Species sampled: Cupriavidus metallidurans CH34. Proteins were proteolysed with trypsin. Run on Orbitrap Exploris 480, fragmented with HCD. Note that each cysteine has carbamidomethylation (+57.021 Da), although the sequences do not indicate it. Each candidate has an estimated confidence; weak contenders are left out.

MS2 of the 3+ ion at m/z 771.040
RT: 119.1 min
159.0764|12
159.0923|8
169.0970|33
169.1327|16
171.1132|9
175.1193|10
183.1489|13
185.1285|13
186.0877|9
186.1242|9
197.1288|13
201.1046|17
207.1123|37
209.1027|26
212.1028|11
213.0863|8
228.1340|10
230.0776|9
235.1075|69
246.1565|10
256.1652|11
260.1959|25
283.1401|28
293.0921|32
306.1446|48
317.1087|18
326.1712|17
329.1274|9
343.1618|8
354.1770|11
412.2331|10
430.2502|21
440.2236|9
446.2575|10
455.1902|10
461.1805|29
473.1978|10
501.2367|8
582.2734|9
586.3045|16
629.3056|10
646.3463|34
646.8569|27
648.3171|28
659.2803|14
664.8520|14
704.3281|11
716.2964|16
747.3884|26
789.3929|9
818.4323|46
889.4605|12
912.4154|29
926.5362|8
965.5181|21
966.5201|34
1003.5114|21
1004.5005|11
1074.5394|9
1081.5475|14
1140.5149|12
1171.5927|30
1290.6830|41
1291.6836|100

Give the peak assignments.
260.1959: y2 | 446.2575: y4 | 648.3171: y6 | 747.3884: y7 | 818.4323: y8 | 889.4605: y9 | 1003.5114: y10 | 1074.5394: y11 | 1171.5927: y12 | 586.3045: y12^2 | 230.0776: b3 | 317.1087: b4 | 473.1978: b6 | 659.2803: b7 | 716.2964: b8 | 912.4154: b10 | 1140.5149: b12 | 789.3929: y16-H2O^2 | 455.1902: b6-H2O | 283.1401: PAN internal | 354.1770: PANA internal | 582.2734: PMPANA internal | 159.0923: imm W

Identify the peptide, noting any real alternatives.
1. N[Deamidated]GGSGVWGPVPMPANAAVSDADLK (0.98)

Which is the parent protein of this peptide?
Cytochrome c551/c552 h16_A3570 (Rmet_3424, Q1LHT0), residues 72 to 95.

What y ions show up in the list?
y2, y4, y6, y7, y8, y9, y10, y11 and y12.

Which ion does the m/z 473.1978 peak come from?
That peak, m/z 473.1978, is b6: the first 6 residues (NGGSGV), charge 1+.

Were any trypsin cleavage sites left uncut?
No site was missed.